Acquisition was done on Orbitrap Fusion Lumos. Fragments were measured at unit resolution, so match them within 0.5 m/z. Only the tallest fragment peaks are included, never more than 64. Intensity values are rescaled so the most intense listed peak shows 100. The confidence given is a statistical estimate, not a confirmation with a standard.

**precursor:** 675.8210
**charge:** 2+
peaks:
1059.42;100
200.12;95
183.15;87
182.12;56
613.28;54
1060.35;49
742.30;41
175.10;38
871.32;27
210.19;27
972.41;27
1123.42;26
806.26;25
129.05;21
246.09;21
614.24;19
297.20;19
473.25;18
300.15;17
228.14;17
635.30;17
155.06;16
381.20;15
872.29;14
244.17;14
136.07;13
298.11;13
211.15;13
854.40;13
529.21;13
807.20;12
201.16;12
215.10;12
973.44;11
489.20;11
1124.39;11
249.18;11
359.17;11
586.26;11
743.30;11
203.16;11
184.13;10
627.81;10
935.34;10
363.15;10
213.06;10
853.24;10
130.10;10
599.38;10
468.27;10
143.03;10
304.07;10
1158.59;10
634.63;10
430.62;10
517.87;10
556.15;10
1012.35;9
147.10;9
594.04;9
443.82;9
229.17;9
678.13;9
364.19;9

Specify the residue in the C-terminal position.
That is arginine (R).

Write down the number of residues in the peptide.
Its length is 12 residues.

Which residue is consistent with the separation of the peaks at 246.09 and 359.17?
The peaks are 113.08 apart, matching leucine or isoleucine (L/I) with residue mass 113.08.

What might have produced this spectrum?
QVSTEEGM[Oxidation]NLAR
How sure: 0.99

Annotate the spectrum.
175.10 y(1) | 200.12 a(2) | 228.14 b(2) | 246.09 y(2) | 297.20 b(3)-H2O | 359.17 y(3) | 468.27 y(8)^2 | 473.25 y(4) | 806.26 y(7) | 807.20 y(7)+i | 935.34 y(8) | 1123.42 y(10) | 1124.39 y(10)+i

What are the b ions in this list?
b2.

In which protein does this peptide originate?
GTP-binding protein Rit2 (Rit2, P70425), residues 142 to 153.

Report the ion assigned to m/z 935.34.
m/z 935.34 is due to y(8), that is, the last 8 residues (EEGMNLAR), charge 1+.